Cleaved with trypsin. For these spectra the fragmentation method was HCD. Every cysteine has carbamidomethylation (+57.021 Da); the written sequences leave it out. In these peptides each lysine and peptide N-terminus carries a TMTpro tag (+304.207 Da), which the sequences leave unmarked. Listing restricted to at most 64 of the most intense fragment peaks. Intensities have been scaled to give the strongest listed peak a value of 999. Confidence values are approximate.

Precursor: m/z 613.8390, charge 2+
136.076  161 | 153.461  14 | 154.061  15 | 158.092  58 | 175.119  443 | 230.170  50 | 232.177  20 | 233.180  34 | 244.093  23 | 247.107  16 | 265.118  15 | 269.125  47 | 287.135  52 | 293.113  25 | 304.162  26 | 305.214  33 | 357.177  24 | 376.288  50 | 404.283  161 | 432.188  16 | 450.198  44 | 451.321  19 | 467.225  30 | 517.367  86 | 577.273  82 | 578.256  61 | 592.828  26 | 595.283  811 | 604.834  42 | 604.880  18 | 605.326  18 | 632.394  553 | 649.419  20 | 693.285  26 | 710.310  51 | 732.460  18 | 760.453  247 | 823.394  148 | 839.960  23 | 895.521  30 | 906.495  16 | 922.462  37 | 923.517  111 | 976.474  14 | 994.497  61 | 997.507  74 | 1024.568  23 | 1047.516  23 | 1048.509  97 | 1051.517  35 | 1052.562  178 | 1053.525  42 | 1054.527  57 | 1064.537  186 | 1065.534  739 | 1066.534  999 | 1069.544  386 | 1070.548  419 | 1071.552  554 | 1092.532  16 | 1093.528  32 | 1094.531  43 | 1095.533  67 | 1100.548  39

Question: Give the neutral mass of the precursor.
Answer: 1225.663 Da, which is the difference m/z − 1.00728 multiplied by 2.

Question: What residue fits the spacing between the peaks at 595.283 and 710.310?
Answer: The interval measures 115.027 and matches aspartate (D), residue mass 115.027.

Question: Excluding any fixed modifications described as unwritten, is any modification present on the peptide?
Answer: No modification to report.

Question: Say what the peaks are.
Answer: 175.12 = y1 +R | 304.16 = y2 +E | 467.23 = y3 +Y | 595.28 = y4 +Q | 710.31 = y5 +D | 823.39 = y6 +L | 404.28 = b1 +V | 517.37 = b2 +L | 632.39 = b3 +D | 760.45 = b4 +Q | 923.52 = b5 +Y | 1052.56 = b6 +E | 158.09 = y1-17 | 287.14 = y2-17 | 450.20 = y3-17 | 577.27 = y4-18 | 578.26 = y4-17 | 693.29 = y5-17 | 906.50 = b5-17 | 376.29 = a1 | 732.46 = a4 | 895.52 = a5 | 1024.57 = a6 | 604.83 = parent-18(2+) | 605.33 = parent-17(2+) | 244.09 = int(DQ) | 265.12 = int(YE-28) | 293.11 = int(YE) | 357.18 = int(LDQ) | 136.08 = Imm-Y | 305.21 = whole tag

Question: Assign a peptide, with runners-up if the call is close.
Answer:
  VLDQYER 0.99